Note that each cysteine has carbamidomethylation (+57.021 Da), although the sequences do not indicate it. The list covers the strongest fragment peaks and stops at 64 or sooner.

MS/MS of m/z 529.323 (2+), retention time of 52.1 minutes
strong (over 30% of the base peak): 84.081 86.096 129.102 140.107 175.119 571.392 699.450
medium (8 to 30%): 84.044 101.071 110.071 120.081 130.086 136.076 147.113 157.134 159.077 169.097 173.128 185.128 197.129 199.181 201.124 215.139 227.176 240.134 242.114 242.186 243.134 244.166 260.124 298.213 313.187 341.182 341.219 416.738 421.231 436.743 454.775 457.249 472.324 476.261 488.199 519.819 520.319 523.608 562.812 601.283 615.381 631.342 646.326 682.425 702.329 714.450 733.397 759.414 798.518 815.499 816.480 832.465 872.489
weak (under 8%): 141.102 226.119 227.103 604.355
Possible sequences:
1. TGTVQVLK[+56.0262]R	90%
Mods: propionylation on K8 | Formula: C46H84N14O14 | Theoretical neutral mass: 1056.6291 Da | Bond coverage: 6 of 8 | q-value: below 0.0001 | Source protein: Microtubule-actin cross-linking factor 1, isoforms 6/7 (MACF1, O94854) | Protein's organism: Homo sapiens | Observed mass: 1056.631 Da
Peaks accounted for: imm. Q-NH3 at 84.044; imm. L/I at 86.096; imm. Q at 101.071; b2 at 159.077; y1 at 175.119; b3-H2O at 242.114; b3 at 260.124; b4-H2O at 341.182; internal QVL at 341.219; y3 at 472.324; prec-H2O++ at 520.319; y4 at 571.392; y5-NH3 at 682.425; y5 at 699.450; y6 at 798.518

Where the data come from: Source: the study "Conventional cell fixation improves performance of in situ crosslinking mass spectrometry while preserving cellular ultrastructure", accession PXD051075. The study covers Escherichia coli and Homo sapiens. Sample conditions: strain: A549; material: cells; treatment: no fixation; dose: 1 mM labeling reagent; time: 30 min labeling; medium: Ham's F-12K with 10% FBS. The digestion used trypsin. Instrument used: Orbitrap Eclipse. Fragmentation used: HCD.